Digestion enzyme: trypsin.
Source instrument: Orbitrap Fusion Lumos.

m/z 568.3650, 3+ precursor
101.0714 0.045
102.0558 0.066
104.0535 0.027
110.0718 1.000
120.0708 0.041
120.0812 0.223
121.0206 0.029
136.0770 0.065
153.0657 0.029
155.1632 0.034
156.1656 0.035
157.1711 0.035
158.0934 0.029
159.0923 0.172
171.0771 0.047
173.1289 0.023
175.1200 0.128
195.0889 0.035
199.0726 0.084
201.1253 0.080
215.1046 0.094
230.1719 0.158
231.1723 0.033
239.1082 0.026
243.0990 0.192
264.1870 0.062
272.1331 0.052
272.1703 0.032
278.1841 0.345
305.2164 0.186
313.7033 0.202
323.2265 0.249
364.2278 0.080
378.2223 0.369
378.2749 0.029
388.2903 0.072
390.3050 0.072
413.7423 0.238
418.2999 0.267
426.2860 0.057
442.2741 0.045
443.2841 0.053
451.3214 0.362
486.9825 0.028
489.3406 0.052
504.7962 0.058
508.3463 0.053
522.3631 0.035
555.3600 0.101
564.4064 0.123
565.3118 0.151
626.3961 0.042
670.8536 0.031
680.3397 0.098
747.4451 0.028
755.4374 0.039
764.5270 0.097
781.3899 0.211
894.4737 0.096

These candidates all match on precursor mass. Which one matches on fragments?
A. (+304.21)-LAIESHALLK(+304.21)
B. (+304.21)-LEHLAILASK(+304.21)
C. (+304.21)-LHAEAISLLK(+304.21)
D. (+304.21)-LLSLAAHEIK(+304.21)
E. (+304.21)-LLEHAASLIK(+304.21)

Chosen: C ((+304.21)-LHAEAISLLK(+304.21)).

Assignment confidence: 99%
Fragment ions: 102.0558 -> imm E, 110.0718 -> imm H, 173.1289 -> int(IS-CO), 201.1253 -> int(IS), 278.1841 -> b2++, 305.2164 -> intact tag, 313.7033 -> b3++, 378.2223 -> b4++, 390.3050 -> a1, 413.7423 -> b5++, 418.2999 -> b1, 451.3214 -> y1, 504.7962 -> b7-H2O++, 555.3600 -> b2, 564.4064 -> y2, 626.3961 -> b3, 755.4374 -> b4, 764.5270 -> y4